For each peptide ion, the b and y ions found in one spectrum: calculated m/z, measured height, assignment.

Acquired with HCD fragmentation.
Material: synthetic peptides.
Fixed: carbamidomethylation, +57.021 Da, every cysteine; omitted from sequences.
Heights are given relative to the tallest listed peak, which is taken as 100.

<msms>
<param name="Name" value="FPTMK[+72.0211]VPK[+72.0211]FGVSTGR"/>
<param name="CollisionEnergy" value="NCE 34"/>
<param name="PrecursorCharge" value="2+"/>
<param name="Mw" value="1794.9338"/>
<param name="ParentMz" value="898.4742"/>
<mz>175.119 232.140 245.128 346.176 420.220 477.217 510.777 576.310 677.333 723.378 776.401 811.418 923.495 1020.547 1119.616 1319.732 1450.772 1551.820</mz>
<i>30.5 2.9 4.7 7.3 5.9 3.7 2.6 4.8 7.2 6.8 5.9 4.0 4.1 100.0 28.9 16.5 7.3 9.4</i>
<assignment>"y1" "y2" "b2" "b3" "y4" "b4" "y9^2" "y6" "b5" "y7" "b6" "b14^2" "y8" "y9" "y10" "y11" "y12" "y13"</assignment>
</msms>

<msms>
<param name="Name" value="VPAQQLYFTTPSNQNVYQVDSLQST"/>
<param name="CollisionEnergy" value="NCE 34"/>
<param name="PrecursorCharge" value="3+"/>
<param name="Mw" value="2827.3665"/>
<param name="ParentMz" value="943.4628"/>
<mz>120.066 197.128 207.098 335.156 524.283 637.367 650.299 800.430 947.499 1048.546 1149.594</mz>
<i>45.4 30.3 82.7 35.0 32.1 100.0 19.4 92.0 75.4 42.1 47.0</i>
<assignment>"y1" "b2" "y2" "y3" "b5" "b6" "y6" "b7" "b8" "b9" "b10"</assignment>
</msms>

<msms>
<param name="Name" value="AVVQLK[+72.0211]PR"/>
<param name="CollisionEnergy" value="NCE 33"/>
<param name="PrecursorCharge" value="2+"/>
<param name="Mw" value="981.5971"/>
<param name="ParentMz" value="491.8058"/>
<mz>171.113 175.119 270.181 272.172 293.190 357.219 398.240 406.753 472.288 511.324 585.372 713.430 812.499</mz>
<i>63.3 39.0 8.7 37.5 1.9 4.1 3.7 3.2 39.5 1.5 100.0 93.4 90.7</i>
<assignment>"b2" "y1" "b3" "y2" "y4^2" "y5^2" "b4" "y6^2" "y3" "b5" "y4" "y5" "y6"</assignment>
</msms>

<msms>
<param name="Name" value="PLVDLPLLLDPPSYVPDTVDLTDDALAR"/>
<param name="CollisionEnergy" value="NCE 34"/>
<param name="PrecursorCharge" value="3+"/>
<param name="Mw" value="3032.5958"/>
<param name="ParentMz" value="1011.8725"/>
<mz>175.119 211.144 310.213 425.239 430.277 538.324 545.304 660.331 874.463 989.490 1189.606 1304.633 1401.686</mz>
<i>100.0 28.8 7.1 20.4 14.8 12.7 15.8 11.5 16.5 10.9 12.6 9.4 38.6</i>
<assignment>"y1" "b2" "b3" "b4" "y4" "b5" "y5" "y6" "y8" "y9" "y11" "y12" "y13"</assignment>
</msms>

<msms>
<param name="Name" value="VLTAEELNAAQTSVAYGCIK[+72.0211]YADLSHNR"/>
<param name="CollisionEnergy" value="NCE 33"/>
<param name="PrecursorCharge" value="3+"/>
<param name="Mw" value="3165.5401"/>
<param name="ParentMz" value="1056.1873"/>
<mz>175.119 213.160 289.162 314.207 385.245 426.221 488.236 513.253 514.287 588.294 626.337 643.330 741.364 753.362 756.414 812.401 941.494 975.464 1012.531 1013.986 1175.580 1178.080 1288.664 1505.717 1534.243</mz>
<i>37.6 62.7 23.4 31.5 8.5 19.1 3.4 50.3 10.8 9.8 76.9 18.7 45.4 4.9 6.4 66.4 17.1 100.0 5.8 5.3 74.0 11.0 27.6 28.7 96.9</i>
<assignment>"y1" "b2" "y2" "b3" "b4" "y3" "y8^2" "y4" "b5" "y9^2" "y5" "b6" "y6" "y12^2" "b7" "y7" "b9" "y8" "b10" "y17^2" "y9" "b21^2" "y10" "y12" "y27^2"</assignment>
</msms>

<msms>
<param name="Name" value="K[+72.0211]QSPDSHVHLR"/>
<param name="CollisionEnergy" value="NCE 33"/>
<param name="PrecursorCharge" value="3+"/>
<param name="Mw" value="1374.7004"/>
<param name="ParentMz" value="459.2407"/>
<mz>175.119 288.203 329.182 331.198 374.714 416.214 425.262 432.228 480.754 524.330 661.389 748.421 863.448 960.501</mz>
<i>100.0 5.8 7.8 7.3 7.3 4.0 15.1 3.3 9.3 16.7 4.2 4.4 5.7 4.8</i>
<assignment>"y1" "y2" "b2" "y5^2" "y6^2" "b3" "y3" "y7^2" "y8^2" "y4" "y5" "y6" "y7" "y8"</assignment>
</msms>

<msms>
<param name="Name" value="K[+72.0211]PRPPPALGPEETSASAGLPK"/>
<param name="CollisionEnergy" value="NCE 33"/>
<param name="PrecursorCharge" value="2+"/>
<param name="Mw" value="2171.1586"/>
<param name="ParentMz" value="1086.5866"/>
<mz>147.113 244.166 357.250 414.271 454.277 485.308 572.340 606.840 671.362 721.886 730.409 800.920 816.473 844.436 908.465 929.557 986.578 1212.674 1341.716 1718.896 1758.902 1815.924 1929.008</mz>
<i>19.7 100.0 7.6 9.5 16.7 6.7 5.9 3.5 4.5 7.1 3.5 5.9 11.6 6.8 11.5 19.8 16.9 7.6 6.8 5.8 5.3 7.8 14.8</i>
<assignment>"y1" "y2" "y3" "y4" "b3" "y5" "y6" "b11^2" "b12^2" "b13^2" "y8" "b15^2" "b7" "b16^2" "b18^2" "b8" "b9" "b11" "b12" "y18" "b17" "b18" "b19"</assignment>
</msms>